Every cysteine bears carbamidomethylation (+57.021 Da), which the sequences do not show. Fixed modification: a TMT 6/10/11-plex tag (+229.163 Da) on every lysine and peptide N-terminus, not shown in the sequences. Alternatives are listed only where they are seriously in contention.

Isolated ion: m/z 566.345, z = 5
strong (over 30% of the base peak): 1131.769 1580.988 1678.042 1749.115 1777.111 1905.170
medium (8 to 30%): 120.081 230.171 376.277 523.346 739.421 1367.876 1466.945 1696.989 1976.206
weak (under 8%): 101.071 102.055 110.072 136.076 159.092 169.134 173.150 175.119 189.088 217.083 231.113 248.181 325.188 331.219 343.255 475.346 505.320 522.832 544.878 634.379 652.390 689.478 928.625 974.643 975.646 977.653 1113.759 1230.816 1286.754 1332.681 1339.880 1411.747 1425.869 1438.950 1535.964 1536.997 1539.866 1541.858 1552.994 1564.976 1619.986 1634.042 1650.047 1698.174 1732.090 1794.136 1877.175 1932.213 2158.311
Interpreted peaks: y1 +K 376.277, y2 +F 523.346, y3 +E 652.390, y4 +S 739.421, b5 1230.816, b6 +H 1367.876, b7 +V 1466.945, b8 +N 1580.988, b9 +P 1678.042, b10 +V 1777.111, b11 +Q 1905.170, b12 +A 1976.206, y3-H2O 634.379, b14-H2O 2158.311, a6 1339.880, a7 1438.950, a8 1552.994, a9 1650.047, a10 1749.115, a11 1877.175, internal-SE-CO 189.088, internal-SE 217.083, internal-PVQ 325.188, imm Q 101.071, imm E 102.055, imm H 110.072, imm F 120.081, intact tag 230.171
Candidate: ASQKKHVNPVQALSEFK, probability 99%
Elemental formula: C117[13C]16H219N29[15N]4O33 | Theoretical neutral mass: 2826.6891 Da | Explained intensity: 72% | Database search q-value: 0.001 | From protein: Catenin alpha-1 (CTNNA1, P35221) | Location: 885-901 | Protein's organism: Homo sapiens | Observed mass: 2826.689 Da | Residues whose order the peaks leave open: A1-K5

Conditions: The sample was sourced from Homo sapiens. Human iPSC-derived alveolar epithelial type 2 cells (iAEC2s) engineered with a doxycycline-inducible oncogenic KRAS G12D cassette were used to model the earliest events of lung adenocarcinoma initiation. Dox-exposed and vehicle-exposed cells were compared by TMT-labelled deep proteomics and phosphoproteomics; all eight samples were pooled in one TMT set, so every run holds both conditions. Sample conditions: strain: iPSC line with NKX2-1 GFP and SFTPC tdTomato reporters; material: iPSC-derived alveolar epithelial type 2 cells; genotype: doxycycline-inducible KRAS G12D in AAVS1; extract: whole proteome; tmt mix: doxycycline vs vehicle. The proteins were cleaved with trypsin. Note that the instrument was Q Exactive HF-X. Peaks come from MaxQuant's processed lists, in which most multiply charged fragments are given as 1+.